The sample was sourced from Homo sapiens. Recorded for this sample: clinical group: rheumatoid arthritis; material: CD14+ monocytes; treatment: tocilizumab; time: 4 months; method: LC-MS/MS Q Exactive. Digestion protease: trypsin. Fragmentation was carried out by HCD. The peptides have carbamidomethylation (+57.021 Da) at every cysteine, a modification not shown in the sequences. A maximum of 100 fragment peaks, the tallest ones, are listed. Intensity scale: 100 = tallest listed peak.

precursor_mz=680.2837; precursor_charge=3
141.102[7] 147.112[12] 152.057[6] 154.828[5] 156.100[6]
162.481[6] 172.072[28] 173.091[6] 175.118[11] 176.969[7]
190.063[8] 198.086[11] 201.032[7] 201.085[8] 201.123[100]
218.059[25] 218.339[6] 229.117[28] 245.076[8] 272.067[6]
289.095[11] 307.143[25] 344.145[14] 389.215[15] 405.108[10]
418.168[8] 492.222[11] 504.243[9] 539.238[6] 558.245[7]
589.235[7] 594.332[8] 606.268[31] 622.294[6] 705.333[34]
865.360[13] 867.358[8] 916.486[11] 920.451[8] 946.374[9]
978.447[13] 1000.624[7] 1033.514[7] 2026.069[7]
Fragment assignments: {"y1": 147.112, "y2": 307.143, "y4": 492.222, "y5": 606.268, "y6": 705.333, "y7": 865.360, "y8": 978.447, "b2": 229.117, "b3": 344.145, "y5-17": 589.235, "a2": 201.123, "internal-GN": 172.072, "internal-DE": 245.076, "internal-CQ": 289.095, "internal-DEC": 405.108}
Ranking:
1. DIDECQQGNLCVNGQCK via the M+1 peak (good)
Mods: only the fixed ones | Molecular formula: C78H128N26O32S3 | Organism: Homo sapiens